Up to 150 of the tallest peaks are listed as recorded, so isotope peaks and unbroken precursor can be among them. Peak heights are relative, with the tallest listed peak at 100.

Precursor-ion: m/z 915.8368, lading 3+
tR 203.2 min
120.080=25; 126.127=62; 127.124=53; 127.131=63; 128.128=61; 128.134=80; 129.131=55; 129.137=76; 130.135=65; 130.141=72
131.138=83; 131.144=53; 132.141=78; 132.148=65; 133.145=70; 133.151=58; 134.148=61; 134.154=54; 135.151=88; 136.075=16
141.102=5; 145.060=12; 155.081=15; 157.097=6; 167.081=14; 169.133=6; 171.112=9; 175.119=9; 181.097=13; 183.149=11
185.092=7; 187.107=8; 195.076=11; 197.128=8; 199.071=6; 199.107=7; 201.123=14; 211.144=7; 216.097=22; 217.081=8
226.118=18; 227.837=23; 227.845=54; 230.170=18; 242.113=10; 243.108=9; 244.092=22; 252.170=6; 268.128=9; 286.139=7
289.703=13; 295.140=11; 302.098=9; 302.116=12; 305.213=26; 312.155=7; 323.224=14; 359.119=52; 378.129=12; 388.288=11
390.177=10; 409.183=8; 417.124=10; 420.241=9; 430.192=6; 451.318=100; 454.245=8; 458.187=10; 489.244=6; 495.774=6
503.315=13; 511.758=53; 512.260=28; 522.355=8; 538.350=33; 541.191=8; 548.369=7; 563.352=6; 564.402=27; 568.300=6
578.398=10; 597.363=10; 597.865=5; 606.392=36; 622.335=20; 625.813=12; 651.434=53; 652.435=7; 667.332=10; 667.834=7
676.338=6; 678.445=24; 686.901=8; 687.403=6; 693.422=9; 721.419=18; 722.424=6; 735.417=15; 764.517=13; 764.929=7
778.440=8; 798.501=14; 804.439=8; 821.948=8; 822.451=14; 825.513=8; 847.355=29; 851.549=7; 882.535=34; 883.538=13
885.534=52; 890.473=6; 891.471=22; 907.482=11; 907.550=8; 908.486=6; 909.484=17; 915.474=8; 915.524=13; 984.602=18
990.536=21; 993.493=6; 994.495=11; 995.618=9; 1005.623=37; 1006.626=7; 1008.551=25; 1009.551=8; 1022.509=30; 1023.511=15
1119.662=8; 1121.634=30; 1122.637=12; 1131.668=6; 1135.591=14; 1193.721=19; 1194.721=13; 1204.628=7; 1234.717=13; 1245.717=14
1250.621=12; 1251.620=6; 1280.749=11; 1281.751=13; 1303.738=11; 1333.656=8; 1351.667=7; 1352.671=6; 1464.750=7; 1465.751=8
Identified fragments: y1 +K(tmtpro) (451.32), y2 +L (564.40), y3 +S (651.43), y4 +L (764.52), y5 +S (851.55), y7 +PG (1005.62), y7 2+ (503.32), y8 +N (1119.66), b1 +(tmtpro)-D (420.24), b3 +TT (622.34), b4 +I (735.42), b5 +S (822.45), b6 +S (909.48), b7 +V (1008.55), b8 +L (1121.63), b9 +I (1234.72), b5-H2O (804.44), b6-H2O (891.47), b7-H2O (990.54), b10-H3PO4 (1303.74), PGS internal (242.11), tag ion (305.21), tag reporter (126.13), tag reporter (127.12), tag reporter (127.13), tag reporter (128.13), tag reporter (128.13), tag reporter (129.13), tag reporter (129.14), tag reporter (130.14), tag reporter (130.14), tag reporter (131.14), tag reporter (131.14), tag reporter (132.14), tag reporter (132.15), tag reporter (133.15), tag reporter (133.15), tag reporter (134.15), tag reporter (134.15), tag reporter (135.15), y3 M+1 (652.44), y7 M+1 (1006.63), b7 M+1 (1009.55), b8 M+1 (1122.64)
ID: (tmtpro)-DTTISSVLIS(ph)PQNPGSLSLK(tmtpro)
Reliability: almost certain
PTMs: a TMTpro tag on the N-terminus, phosphorylation on S10 and a TMTpro tag on K20 | Elemental formula: C105[13C]14H204N25[15N]4O41P | Theoretical neutral mass: 2744.4858 Da | Precursor mass error: +1.0 ppm | Share of listed intensity explained: 56% | Backbone bonds with an ion: 15 of 19 | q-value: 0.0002 | Observed mass: 2744.489 Da | Order not shown by the fragments: S10-Q12, P14-G15

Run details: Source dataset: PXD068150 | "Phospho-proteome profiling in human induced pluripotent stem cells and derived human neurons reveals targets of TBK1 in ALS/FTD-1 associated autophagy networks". Derived from Homo sapiens. Protease used: trypsin. Fragmentation used: HCD.